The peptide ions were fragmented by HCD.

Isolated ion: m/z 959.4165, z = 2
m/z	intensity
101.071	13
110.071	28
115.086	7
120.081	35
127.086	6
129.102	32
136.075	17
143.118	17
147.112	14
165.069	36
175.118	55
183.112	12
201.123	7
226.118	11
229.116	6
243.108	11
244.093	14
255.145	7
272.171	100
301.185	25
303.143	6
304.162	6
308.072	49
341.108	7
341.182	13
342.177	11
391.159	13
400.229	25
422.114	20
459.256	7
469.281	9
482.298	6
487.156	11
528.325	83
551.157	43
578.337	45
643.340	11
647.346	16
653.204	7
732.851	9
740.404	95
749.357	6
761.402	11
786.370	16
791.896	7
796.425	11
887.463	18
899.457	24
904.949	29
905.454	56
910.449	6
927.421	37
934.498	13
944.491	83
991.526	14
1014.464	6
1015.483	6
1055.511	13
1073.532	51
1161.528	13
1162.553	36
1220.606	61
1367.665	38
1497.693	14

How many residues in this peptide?
15 residues.

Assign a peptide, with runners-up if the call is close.
M(ox)C(cam)NEFFEGFPDKQPR, probability 99%

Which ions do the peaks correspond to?
272.171: y2
740.404: y6
528.325: y4
944.491: y8
1220.606: y10
175.118: y1
1073.532: y9
308.072: b2
551.157: b4
1367.665: y11
120.081: immonium F
400.229: y3
422.114: b3
887.463: y7
244.093: NE internal
101.071: immonium Q
391.159: NEF internal
341.182: PDK internal
226.118: QP internal
487.156: b4-CH4SO
255.145: y2-NH3

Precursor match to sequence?
Theoretical m/z 959.4166; mass error -0.1 ppm.